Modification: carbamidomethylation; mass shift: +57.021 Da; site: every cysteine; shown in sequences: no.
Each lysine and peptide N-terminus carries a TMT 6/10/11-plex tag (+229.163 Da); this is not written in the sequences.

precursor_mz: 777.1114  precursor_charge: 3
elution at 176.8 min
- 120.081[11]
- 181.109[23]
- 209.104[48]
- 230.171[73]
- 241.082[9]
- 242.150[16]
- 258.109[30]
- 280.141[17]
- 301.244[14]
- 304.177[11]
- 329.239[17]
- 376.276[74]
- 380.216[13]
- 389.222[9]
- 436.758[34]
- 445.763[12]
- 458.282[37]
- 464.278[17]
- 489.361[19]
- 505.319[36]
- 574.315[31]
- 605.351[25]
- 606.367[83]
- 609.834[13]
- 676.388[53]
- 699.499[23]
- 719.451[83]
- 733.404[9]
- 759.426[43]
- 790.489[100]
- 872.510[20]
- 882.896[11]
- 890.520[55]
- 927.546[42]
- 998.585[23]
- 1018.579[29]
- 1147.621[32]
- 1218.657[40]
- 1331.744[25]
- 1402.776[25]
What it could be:
1. VEFATLQEALAHALTEK, secure
Molecular formula: C100[13C]8H175N23[15N]2O31
Monoisotopic mass: 2328.3095 Da
Source protein: Nuclear mitotic apparatus protein 1 (NUMA1, Q14980)
Location: 1043-1059
Order taken from the database: T5-L6
Ions assigned:
120.081 → F immonium
181.109 → int. AH-28
209.104 → int. AH
230.171 → intact tag
242.150 → int. LQ
258.109 → int. QE
280.141 → int. AHA
301.244 → a1
329.239 → b1
376.276 → y1
458.282 → b2
464.278 → y6^2+
505.319 → y2
605.351 → b3
606.367 → y3
676.388 → b4
719.451 → y4
759.426 → b5-18
790.489 → y5
872.510 → b6-18
890.520 → b6
927.546 → y6
998.585 → y7
1018.579 → b7
1147.621 → b8
1218.657 → b9
1331.744 → b10
1402.776 → b11

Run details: The sample under study is from Homo sapiens. The sample: material: lung tissue; clinical group: never-smoker lung adenocarcinoma without EGFR or ALK alteration; extract: tryptic peptides, high-pH reversed-phase fraction, global proteome; fraction: 14. Proteolysis: trypsin. Note that the data were acquired on Q Exactive with HCD fragmentation.